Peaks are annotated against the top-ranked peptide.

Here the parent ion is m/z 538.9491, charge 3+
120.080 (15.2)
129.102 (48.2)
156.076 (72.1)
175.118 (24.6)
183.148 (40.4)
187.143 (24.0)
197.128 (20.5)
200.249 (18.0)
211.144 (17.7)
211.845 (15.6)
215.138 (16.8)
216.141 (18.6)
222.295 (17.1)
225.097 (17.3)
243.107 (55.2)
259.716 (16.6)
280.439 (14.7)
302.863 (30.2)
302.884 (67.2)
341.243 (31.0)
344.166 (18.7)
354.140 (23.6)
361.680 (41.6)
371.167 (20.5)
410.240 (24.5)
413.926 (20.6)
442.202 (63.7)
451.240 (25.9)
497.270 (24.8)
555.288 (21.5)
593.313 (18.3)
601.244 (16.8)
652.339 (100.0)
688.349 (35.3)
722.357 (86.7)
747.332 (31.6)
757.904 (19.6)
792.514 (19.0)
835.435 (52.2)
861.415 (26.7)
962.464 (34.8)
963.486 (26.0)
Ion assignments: {"156.076": "y1 +H", "243.107": "y2 +S", "371.167": "y3 +Q", "442.202": "y4 +A", "555.288": "y5 +L", "652.339": "y6 +P", "451.240": "b4", "593.313": "b6 +AA", "722.357": "b7 +E", "361.680": "b7++", "835.435": "b8 +I", "963.486": "b9 +Q", "225.097": "y2-H2O", "354.140": "y3-NH3", "183.148": "int(PL-CO)", "211.144": "int(PL)", "410.240": "int(QPLA)", "497.270": "int(PLAQS)"}
Putative peptide: KGQHAAEIQPLAQSH
Confidence in the match: 99%
Alternative assignments: none
Modified residues: none
Molecular formula: C69H111N23O22
Calculated monoisotopic mass: 1613.8274 Da
Precursor mass error: -1.2 ppm
Intensity explained: 55%
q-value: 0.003
Source protein: Myoglobin (Mb, P04247)
Position in protein: 80-94
Measured neutral mass: 1613.825 Da
Specificity: one end was not made by the enzyme

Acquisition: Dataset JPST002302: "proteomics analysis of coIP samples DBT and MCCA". In terms of species, the sample is from Mus musculus. Digested with trypsin. Run on Q Exactive, fragmented with HCD.